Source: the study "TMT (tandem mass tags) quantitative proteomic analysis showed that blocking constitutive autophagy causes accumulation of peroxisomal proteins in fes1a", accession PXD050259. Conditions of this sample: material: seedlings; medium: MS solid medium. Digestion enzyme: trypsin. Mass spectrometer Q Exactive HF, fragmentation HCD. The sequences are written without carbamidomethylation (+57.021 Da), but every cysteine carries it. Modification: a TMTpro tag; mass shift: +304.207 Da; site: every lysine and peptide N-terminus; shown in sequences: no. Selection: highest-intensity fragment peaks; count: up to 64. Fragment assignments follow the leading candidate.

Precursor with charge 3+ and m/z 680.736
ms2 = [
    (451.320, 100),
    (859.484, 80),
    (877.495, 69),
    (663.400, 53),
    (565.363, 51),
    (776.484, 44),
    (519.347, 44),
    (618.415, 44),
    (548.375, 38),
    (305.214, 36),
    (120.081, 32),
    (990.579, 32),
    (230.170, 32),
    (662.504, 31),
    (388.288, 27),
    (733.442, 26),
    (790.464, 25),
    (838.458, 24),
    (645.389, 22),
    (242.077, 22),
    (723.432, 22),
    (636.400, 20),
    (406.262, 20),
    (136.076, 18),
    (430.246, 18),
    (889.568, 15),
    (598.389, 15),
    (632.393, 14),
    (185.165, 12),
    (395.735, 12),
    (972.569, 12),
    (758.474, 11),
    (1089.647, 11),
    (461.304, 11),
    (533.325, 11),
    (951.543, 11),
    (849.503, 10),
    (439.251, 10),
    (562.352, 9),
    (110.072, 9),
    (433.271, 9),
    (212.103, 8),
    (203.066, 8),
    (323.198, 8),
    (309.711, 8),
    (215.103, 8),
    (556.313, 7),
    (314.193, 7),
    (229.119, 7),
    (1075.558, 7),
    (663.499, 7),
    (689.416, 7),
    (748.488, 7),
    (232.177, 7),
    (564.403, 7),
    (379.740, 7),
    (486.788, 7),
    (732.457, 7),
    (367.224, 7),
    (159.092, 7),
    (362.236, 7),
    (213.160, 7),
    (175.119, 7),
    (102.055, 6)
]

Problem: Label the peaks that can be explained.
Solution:
451.320	y1
859.484	b6-H2O
877.495	b6
565.363	y2
519.347	b2
618.415	b3
305.214	intact tag
990.579	b7
733.442	b4
790.464	b5
838.458	y5
723.432	y4
636.400	y3
406.262	b1
185.165	internal IV-CO
972.569	b7-H2O
1089.647	b8
951.543	y6
849.503	a6
203.066	internal DS
215.103	internal VD
229.119	internal ID
213.160	internal IV

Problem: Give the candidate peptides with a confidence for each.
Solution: TIVDGSLVIDSANK
Est. probability: 99%
Other possibilities: none

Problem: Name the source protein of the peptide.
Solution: Outer envelope pore protein 24B, chloroplastic (OEP24B, Q8H0Y1), residues 98 to 111 (not unique: other genes encoding it, 3).

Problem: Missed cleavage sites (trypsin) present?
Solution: No site was missed.

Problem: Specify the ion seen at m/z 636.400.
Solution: The peak at m/z 636.400 belongs to y3, i.e. the last 3 residues (ANK), charge 1+.